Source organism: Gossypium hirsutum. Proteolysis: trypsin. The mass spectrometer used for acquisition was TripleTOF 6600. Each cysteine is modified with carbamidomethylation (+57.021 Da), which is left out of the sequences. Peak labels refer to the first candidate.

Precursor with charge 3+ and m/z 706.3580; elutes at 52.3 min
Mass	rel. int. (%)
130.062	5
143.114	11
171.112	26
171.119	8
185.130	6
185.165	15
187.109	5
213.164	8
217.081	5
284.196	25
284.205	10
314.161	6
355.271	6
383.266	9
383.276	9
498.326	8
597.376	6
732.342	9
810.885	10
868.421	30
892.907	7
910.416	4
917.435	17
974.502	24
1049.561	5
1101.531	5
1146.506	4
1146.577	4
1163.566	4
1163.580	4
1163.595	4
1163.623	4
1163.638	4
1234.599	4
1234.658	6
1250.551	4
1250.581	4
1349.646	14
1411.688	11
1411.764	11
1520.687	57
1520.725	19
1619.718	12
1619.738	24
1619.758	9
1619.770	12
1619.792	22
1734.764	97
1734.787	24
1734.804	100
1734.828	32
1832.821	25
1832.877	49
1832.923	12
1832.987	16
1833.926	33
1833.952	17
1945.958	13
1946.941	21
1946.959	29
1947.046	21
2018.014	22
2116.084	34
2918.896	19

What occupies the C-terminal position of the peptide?
Lysine (K).

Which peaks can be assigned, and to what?
  1163.58 y9
  1234.60 y10
  1349.65 y11
  732.34 y12++
  1520.73 y13
  1619.77 y14
  1734.80 y15
  917.44 y16++
  1946.96 y17
  2018.01 y18
  171.11 b2
  284.20 b3
  383.27 b4
  355.27 a4

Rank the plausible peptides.
1. VALVDVGNDANQLDENFRK	almost certain, 99%